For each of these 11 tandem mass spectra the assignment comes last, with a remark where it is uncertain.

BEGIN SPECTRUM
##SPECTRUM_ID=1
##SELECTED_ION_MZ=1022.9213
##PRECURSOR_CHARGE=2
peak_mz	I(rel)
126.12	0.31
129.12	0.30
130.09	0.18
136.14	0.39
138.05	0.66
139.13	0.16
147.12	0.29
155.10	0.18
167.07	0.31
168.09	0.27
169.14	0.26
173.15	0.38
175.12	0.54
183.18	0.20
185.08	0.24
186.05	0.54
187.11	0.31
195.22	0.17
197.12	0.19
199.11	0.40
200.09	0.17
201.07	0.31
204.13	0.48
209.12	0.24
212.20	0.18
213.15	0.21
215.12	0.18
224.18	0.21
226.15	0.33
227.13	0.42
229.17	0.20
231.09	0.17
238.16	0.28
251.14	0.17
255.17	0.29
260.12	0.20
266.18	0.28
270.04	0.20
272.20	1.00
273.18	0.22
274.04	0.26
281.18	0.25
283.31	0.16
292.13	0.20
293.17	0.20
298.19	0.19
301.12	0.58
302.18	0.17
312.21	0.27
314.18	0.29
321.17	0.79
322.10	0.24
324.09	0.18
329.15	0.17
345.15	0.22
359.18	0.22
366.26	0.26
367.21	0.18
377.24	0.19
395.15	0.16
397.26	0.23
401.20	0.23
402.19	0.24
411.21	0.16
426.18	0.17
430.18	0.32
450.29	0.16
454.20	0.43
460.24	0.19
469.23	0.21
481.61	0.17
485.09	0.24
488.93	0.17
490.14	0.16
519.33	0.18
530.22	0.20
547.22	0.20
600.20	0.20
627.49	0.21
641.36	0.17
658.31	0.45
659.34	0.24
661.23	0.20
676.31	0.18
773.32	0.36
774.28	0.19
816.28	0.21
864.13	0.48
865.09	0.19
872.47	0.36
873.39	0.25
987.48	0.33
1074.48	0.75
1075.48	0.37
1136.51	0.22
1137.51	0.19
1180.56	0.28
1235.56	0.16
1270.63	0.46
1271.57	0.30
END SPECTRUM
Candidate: [Gln->pyro-Glu]-QPGMGPGS[Phospho]PVSDVDQEEPR
Chance of being right: 99%
Calculated mass: 2043.8245 Da
Precursor mass error: +1.7 ppm
From protein: Phospholipid phosphatase-related protein type 3 (Plppr3, Q7TPB0)
Peak identities: 272.20: y(2); 1074.48: y(9); 175.12: y(1); 1270.63: y(11); 658.31: y(5); 454.20: b(5); 773.32: y(6); 872.47: y(7); 987.48: y(8); 1271.57: y(11) isotope; 255.17: y(2)-NH3; 238.16: a(3); 266.18: b(3); 659.34: y(5) isotope; 209.12: b(2); 397.26: b(4); 401.20: y(3); 530.22: y(4); 426.18: a(5); 641.36: y(5)-NH3

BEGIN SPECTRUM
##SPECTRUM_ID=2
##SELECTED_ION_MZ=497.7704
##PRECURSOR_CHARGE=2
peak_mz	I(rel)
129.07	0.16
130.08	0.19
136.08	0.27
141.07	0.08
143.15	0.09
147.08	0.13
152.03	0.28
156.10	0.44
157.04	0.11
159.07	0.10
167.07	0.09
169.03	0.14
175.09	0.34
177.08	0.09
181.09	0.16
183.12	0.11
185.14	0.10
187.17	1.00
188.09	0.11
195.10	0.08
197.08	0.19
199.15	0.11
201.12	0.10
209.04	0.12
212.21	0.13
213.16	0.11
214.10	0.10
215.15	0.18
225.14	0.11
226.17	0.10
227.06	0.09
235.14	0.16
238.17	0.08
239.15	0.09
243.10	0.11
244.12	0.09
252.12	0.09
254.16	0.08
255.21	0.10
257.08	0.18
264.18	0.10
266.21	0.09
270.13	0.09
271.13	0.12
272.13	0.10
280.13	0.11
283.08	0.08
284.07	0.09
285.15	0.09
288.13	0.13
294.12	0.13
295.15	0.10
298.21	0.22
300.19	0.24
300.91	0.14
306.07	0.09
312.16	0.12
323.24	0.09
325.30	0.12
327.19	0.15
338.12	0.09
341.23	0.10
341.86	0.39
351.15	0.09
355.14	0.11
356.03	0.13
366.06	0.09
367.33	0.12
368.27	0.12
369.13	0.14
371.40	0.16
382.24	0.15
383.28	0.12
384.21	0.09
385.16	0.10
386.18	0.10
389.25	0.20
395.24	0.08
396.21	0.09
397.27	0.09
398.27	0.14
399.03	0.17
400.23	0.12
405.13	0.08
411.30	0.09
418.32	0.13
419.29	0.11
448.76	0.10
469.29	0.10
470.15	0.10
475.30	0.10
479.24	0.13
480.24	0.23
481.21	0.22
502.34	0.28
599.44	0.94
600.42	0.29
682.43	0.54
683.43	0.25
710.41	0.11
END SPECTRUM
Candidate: TLT[Phospho]PLTLR
Chance of being right: 98%
Calculated mass: 993.5260 Da
Precursor mass error: +0.3 ppm
From protein: Ankyrin-1 (Ank1, Q02357)
Peak identities: 187.17: a(2); 599.44: y(5); 682.43: y(6)-H3PO4; 341.86: y(6)-H3PO4++; 175.09: y(1); 600.42: y(5) isotope; 502.34: y(4); 683.43: y(6)-H3PO4 isotope; 298.21: b(3)-H3PO4; 389.25: y(3); 215.15: b(2); 288.13: y(2); 396.21: b(3); 395.24: b(4)-H3PO4

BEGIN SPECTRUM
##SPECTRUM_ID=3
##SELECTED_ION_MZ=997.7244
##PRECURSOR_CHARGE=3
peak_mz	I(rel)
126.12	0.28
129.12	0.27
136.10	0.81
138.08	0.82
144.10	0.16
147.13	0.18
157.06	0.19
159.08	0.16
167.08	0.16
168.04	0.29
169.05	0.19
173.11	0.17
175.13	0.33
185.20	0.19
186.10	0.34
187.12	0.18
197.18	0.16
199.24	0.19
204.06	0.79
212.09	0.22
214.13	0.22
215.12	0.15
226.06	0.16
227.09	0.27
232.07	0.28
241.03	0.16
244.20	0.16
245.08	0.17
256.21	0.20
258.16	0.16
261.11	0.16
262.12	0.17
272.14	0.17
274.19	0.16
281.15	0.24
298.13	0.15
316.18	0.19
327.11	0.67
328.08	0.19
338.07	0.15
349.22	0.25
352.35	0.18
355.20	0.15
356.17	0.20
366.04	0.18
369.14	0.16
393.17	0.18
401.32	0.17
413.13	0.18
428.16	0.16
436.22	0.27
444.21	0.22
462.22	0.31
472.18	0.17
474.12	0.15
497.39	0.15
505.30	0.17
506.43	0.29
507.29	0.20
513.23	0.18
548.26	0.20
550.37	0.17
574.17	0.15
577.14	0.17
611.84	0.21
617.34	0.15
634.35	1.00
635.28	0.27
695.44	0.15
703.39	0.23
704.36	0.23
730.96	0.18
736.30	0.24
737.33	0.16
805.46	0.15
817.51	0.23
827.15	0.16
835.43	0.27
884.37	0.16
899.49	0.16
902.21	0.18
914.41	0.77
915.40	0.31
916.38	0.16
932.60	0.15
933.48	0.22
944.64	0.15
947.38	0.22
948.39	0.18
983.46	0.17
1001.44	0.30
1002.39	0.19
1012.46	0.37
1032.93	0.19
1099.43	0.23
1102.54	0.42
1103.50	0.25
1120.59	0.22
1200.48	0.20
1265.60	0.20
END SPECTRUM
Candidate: no confident match

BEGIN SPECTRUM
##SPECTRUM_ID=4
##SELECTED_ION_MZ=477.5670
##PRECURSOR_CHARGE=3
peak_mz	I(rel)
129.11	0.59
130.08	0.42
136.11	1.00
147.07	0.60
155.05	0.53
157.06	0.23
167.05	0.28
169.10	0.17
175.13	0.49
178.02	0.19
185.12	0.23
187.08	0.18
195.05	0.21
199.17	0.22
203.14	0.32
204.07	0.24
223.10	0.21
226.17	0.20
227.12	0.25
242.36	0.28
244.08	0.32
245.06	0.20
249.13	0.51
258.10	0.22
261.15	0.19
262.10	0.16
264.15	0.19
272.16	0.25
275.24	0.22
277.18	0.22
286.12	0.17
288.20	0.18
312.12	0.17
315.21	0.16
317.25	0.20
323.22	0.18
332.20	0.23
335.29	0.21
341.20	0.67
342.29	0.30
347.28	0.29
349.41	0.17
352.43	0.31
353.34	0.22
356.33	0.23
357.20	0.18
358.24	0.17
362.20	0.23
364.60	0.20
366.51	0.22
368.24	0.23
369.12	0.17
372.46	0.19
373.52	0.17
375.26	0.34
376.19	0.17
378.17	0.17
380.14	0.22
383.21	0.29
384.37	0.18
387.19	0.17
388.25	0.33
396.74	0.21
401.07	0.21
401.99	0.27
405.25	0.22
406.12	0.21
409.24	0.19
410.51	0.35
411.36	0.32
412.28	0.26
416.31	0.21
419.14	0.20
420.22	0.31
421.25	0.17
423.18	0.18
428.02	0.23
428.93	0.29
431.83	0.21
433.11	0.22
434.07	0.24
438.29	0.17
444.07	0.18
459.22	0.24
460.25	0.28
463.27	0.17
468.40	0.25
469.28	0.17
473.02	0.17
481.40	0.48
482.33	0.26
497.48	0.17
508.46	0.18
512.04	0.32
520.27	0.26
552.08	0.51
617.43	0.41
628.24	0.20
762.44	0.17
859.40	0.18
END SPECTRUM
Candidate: VMSRPPPSAS[Phospho]PPK
Chance of being right: 65%
Other possibilities: VMSRPPPS[Phospho]ASPPK 25%; VMS[Phospho]RPPPSASPPK 5%
From protein: Lysine-specific demethylase 2B (Kdm2b, Q6P1G2)
Peak identities, taking the likeliest candidate: 341.20: y(3); 147.07: y(1); 129.11: y(1)-H2O; 617.43: y(12)-H3PO4++; 203.14: a(2); 244.08: y(2); 383.21: b(7)++

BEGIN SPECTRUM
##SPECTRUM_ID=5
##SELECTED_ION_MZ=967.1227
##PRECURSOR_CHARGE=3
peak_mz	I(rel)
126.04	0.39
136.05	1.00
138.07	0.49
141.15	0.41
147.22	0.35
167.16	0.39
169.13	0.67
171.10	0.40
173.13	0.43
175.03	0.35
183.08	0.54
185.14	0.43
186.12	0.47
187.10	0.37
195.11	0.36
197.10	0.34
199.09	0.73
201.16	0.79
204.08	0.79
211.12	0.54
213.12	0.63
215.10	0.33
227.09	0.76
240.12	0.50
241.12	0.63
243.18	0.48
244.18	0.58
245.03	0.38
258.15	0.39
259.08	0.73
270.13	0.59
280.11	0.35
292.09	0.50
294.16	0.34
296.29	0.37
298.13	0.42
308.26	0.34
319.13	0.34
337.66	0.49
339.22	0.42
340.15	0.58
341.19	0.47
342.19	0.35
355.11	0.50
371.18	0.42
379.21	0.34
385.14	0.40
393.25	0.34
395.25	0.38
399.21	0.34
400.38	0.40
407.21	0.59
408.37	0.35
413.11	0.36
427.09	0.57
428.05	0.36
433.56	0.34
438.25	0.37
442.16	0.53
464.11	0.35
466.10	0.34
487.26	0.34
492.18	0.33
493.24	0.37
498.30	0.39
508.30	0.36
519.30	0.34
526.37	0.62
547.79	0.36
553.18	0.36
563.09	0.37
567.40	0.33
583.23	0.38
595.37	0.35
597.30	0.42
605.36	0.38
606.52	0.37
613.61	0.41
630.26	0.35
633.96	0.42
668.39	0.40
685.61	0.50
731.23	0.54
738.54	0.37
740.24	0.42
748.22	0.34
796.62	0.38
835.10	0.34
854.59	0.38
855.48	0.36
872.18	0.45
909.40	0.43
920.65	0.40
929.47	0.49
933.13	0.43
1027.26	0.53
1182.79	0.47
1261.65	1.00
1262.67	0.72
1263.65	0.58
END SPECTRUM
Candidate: unassigned

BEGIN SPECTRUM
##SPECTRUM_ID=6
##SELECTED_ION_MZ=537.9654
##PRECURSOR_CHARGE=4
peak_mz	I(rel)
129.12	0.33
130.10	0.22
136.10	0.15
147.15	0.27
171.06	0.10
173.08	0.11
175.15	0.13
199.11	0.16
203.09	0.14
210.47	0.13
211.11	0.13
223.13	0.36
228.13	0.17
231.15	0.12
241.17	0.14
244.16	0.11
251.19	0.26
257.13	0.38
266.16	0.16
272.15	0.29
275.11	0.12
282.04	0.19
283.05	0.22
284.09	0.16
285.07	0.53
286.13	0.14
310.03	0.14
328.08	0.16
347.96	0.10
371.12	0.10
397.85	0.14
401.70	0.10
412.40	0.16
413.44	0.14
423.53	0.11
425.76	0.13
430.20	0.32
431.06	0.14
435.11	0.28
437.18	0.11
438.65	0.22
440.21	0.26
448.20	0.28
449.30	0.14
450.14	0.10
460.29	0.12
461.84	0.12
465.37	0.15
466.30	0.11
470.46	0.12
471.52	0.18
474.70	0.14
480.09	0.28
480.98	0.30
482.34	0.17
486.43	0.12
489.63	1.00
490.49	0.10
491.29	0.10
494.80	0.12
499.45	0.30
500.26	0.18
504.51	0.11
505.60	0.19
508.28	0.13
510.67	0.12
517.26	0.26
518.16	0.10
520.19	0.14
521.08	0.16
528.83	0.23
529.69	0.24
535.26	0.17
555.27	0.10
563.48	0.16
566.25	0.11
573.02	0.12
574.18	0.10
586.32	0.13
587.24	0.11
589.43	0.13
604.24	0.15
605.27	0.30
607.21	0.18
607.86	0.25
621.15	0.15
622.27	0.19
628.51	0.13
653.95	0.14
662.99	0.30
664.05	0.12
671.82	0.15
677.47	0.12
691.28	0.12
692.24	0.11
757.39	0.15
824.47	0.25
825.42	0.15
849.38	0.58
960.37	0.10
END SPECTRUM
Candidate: HFYSSSES[Phospho]EEEEESHKK
Chance of being right: 95%
Calculated mass: 2147.8321 Da
Precursor mass error: +0.2 ppm
From protein: SH3-containing GRB2-like protein 3-interacting protein 1 (Sgip1, Q8VD37)
Peak identities: 285.07: b(2); 257.13: a(2); 129.12: y(1)-H2O; 430.20: b(3)-H2O; 499.45: y(4); 448.20: b(3); 147.15: y(1); 517.26: b(4)-H2O; 622.27: b(5); 535.26: b(4); 412.40: y(3); 757.39: y(6); 136.10: immonium Y; 628.51: y(5); 508.28: y(8)++; 573.02: y(9)++; 275.11: y(2); 518.16: b(4)-H2O isotope

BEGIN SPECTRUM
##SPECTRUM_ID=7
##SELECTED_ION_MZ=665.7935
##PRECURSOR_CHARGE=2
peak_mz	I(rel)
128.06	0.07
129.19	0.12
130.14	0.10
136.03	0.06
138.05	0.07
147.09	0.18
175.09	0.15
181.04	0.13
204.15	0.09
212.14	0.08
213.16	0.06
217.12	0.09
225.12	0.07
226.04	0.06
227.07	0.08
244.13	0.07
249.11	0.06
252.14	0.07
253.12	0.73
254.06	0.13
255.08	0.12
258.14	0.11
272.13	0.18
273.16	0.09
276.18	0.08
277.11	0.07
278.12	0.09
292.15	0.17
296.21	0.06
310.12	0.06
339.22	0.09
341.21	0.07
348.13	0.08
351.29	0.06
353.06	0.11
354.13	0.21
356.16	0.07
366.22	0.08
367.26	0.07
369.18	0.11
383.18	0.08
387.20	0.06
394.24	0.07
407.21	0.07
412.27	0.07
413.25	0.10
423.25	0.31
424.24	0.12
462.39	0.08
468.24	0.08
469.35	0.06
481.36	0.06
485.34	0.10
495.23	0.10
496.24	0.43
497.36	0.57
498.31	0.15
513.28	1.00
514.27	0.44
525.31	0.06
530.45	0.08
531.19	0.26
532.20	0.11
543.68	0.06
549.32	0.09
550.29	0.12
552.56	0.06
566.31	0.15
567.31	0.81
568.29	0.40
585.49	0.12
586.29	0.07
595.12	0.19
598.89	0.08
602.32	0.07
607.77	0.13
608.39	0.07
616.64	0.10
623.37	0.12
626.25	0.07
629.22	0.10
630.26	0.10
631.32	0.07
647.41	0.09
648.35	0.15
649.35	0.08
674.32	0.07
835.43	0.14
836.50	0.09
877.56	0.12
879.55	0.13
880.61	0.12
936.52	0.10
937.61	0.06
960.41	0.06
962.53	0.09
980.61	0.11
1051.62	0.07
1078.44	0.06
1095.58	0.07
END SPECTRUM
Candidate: HDTPDTS[Phospho]PPRK
Chance of being right: 90%
Other possibilities: HDTPDT[Phospho]SPPRK 10%
Calculated mass: 1329.5714 Da
Precursor mass error: +0.8 ppm
From protein: BUD13 homolog (Bud13, Q8R149)
Peak identities, taking the likeliest candidate: 253.12: b(2); 497.36: y(4); 423.25: a(4); 354.13: b(3); 147.09: y(1); 498.31: y(4) isotope; 566.31: b(5) or y(5)-H3PO4; 879.55: y(8)-H3PO4; 129.19: y(1)-H2O; 980.61: y(9)-H3PO4; 225.12: a(2); 1095.58: y(10)-H3PO4; 1078.44: y(9); 960.41: y(8)-NH3

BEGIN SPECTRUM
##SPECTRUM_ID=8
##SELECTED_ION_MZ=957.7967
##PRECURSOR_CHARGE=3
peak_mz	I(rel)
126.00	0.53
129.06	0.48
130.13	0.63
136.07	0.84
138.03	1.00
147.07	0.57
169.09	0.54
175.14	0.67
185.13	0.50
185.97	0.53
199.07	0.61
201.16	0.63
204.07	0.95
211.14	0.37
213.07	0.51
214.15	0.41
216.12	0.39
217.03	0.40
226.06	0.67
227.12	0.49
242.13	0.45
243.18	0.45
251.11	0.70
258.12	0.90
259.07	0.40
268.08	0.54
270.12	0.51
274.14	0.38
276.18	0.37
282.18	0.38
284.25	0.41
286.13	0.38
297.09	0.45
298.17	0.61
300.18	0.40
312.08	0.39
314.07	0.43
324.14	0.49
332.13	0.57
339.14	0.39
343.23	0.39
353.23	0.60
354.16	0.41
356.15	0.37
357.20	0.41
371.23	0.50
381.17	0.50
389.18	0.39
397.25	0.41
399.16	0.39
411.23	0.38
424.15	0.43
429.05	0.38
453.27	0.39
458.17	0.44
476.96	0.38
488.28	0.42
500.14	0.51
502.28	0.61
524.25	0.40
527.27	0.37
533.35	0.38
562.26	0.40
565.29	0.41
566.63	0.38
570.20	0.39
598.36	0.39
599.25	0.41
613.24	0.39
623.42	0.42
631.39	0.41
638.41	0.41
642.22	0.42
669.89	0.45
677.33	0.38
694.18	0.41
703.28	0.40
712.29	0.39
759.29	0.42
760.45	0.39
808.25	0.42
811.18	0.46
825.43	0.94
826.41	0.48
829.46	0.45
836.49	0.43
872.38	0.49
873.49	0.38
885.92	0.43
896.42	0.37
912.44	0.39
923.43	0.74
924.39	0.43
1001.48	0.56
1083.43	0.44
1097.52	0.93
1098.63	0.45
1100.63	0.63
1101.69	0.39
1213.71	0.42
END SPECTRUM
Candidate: no confident match

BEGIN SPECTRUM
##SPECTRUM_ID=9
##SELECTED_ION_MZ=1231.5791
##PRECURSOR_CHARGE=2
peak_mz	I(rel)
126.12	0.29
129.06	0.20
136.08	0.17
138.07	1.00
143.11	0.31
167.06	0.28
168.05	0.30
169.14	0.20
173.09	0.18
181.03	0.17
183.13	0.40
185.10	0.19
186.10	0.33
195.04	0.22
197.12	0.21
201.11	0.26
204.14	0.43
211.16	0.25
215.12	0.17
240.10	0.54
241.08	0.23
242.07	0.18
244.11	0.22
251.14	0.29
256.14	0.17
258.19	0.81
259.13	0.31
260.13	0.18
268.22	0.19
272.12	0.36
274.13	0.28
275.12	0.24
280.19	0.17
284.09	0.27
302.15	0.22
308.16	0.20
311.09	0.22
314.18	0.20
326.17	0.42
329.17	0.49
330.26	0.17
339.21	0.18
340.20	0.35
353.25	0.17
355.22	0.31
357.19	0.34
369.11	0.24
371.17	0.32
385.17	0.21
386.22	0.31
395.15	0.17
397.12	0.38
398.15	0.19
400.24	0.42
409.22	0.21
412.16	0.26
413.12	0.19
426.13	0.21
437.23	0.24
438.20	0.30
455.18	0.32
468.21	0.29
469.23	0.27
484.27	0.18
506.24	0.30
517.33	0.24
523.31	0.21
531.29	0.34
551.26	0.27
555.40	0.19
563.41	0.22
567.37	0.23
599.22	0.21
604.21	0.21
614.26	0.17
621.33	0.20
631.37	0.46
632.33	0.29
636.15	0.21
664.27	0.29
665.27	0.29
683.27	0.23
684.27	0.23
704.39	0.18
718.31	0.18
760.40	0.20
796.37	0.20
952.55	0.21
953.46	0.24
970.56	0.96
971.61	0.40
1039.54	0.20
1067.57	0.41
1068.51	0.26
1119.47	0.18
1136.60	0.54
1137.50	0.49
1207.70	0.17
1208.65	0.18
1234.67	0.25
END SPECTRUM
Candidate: AAEQMSTLPIDAPS[Phospho]PLENLEQK
Chance of being right: 95%
Calculated mass: 2461.1448 Da
Precursor mass error: -0.5 ppm
From protein: Microtubule-associated protein 4 (Map4, P27546)
Peak identities: 970.56: y(8); 1136.60: y(10)-H3PO4; 631.37: y(5); 400.24: b(4); 971.61: y(8) isotope; 272.12: b(3); 531.29: b(5); 143.11: b(2); 1234.67: y(10); 517.33: y(4); 244.11: a(3); 952.55: y(8)-H2O; 760.40: y(6); 1039.54: y(9)-H3PO4; 1207.70: y(11)-H3PO4

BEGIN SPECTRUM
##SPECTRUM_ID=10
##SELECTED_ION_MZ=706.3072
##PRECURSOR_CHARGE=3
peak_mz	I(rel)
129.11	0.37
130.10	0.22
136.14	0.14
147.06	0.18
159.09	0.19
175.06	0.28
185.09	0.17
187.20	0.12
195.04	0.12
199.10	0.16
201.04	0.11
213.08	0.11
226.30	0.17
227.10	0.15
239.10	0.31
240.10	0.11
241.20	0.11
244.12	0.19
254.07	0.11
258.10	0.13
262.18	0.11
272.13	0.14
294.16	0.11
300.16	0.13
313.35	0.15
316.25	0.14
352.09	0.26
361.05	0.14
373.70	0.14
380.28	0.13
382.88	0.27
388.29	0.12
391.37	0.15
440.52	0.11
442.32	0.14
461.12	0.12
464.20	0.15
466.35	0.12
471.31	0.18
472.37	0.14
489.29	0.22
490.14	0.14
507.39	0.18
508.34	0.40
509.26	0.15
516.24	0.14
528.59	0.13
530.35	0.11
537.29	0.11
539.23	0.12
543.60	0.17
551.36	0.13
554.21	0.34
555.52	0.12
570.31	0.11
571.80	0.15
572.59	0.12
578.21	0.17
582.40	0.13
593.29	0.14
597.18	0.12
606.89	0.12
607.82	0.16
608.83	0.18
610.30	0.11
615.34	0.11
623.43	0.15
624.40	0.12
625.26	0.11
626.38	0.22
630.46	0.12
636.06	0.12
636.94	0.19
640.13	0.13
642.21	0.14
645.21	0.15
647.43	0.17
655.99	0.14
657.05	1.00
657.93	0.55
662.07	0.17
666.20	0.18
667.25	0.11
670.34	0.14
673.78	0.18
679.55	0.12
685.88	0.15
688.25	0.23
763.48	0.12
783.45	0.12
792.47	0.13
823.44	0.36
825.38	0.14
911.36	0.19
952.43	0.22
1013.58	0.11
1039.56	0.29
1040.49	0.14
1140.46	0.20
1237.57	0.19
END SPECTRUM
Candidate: HTLHHSS[Phospho]PTSEAEDFVSR
Chance of being right: 65%
Other possibilities: HTLHHS[Phospho]SPTSEAEDFVSR 30%
From protein: Netrin receptor UNC5A (Unc5a, Q8K1S4)
Peak identities, taking the likeliest candidate: 508.34: y(4); 823.44: y(7); 239.10: b(2); 1039.56: y(9); 175.06: y(1); 352.09: b(3); 952.43: y(8); 626.38: b(5); 489.29: b(4); 1140.46: y(10); 1237.57: y(11); 673.78: prec-H3PO4+++; 623.43: y(5); 509.26: y(4) isotope; 361.05: y(3); 1040.49: y(9) isotope; 262.18: y(2)

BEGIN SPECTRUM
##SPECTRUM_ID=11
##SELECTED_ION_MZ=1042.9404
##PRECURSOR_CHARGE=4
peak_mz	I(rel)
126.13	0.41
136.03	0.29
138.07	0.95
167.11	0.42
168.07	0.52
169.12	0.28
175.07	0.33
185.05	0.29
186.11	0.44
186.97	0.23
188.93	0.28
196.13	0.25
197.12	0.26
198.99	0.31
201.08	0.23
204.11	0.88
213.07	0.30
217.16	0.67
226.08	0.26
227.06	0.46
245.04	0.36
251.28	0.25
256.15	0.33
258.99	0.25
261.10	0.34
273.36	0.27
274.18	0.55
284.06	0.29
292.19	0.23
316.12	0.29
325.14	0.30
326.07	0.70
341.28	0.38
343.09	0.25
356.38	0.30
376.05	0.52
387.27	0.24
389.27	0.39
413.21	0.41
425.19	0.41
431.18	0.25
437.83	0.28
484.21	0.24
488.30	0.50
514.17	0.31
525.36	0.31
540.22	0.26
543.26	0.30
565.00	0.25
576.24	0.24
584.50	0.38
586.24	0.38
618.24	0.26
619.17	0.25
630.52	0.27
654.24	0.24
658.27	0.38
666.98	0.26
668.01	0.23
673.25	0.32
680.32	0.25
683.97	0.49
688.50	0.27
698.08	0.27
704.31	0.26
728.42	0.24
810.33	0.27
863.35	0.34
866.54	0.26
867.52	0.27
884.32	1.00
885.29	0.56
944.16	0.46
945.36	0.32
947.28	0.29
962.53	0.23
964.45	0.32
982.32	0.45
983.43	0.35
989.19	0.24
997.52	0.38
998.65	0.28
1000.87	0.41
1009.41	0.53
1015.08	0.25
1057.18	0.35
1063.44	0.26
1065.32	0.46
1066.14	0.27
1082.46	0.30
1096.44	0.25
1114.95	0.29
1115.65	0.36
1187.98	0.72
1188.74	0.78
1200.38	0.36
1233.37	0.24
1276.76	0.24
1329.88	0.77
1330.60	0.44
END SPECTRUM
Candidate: unidentified

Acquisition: This sample is of Mus musculus origin. Spectrometer: Orbitrap Fusion Lumos. Expect fragment mass errors of up to 0.5 m/z.